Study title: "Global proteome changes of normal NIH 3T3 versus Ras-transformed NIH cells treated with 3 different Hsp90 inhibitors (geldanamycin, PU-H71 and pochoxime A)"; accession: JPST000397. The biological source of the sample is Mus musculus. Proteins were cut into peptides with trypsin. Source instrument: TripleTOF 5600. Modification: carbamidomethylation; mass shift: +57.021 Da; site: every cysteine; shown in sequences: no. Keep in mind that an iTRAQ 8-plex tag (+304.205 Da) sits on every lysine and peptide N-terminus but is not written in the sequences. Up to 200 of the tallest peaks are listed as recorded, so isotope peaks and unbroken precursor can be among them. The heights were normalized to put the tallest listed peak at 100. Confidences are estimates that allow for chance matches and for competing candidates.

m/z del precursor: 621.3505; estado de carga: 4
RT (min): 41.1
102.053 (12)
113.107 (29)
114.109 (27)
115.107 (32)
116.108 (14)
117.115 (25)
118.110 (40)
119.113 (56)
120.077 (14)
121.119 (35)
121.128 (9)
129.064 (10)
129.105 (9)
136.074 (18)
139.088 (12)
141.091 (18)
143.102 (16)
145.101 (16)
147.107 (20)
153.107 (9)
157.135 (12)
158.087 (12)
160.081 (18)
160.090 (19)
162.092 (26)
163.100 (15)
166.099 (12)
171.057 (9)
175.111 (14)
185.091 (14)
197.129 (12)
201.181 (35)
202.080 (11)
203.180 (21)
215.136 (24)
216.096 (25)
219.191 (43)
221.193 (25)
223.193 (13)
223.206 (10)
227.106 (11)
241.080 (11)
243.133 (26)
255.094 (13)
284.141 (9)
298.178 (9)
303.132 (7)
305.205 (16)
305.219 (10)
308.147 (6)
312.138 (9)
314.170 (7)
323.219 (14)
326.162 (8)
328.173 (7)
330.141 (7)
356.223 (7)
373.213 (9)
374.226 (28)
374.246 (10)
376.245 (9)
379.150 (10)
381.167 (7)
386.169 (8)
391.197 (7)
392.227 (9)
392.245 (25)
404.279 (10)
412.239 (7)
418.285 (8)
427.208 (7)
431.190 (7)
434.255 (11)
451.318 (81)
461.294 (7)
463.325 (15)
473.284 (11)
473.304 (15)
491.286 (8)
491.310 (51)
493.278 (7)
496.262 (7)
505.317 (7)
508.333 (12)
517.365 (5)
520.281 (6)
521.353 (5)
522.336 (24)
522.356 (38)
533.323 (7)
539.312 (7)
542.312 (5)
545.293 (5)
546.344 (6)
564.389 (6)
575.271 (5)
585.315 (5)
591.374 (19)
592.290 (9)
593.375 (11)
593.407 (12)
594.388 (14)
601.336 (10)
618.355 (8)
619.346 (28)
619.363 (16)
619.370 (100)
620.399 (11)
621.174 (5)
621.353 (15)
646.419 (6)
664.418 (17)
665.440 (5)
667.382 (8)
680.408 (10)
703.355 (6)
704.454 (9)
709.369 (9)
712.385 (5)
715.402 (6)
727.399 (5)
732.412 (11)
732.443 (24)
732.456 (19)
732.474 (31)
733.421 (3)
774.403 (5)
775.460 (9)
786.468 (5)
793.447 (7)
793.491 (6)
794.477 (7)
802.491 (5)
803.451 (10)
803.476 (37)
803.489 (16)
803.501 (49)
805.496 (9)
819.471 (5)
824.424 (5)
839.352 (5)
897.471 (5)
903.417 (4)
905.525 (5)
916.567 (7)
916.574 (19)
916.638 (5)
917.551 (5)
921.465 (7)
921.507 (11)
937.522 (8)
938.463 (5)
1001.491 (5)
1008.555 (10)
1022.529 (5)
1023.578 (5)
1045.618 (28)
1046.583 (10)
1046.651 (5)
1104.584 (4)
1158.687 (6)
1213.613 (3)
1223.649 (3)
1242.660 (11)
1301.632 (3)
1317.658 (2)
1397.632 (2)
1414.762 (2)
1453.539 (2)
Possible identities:
1) SVQLAIEITTNSQEAAAK, almost certain
Calculated monoisotopic mass: 2481.3900 Da
Precursor mass error: -6.9 ppm
Cleavages seen: 13 of 17
Protein: Major vault protein (Mvp, Q9EQK5)
Location: 657-674
Protein's organism: Mus musculus
Annotation:
y1 451.318
y2 522.356
y4 664.418
y7 1008.555
y9 1223.649
b1 392.245
b2 491.310
b3 619.370
b4 732.456
b5 803.489
b6 916.574
b7 1045.618
b8 1158.687
y4-H2O 646.419
y5-H2O 775.460
y7-NH3^2+ 496.262
y8-H2O 1104.584
b2-H2O 473.304
b5-NH3 786.468
a2 463.325
a3 591.374
parent^4+ 621.353
internal-AIE 314.170
internal-NSQ 330.141
internal-TNSQ 431.190
reporter ion 113.107
reporter ion 114.109
reporter ion 115.107
reporter ion 116.108
reporter ion 117.115
reporter ion 118.110
reporter ion 119.113
reporter ion 121.119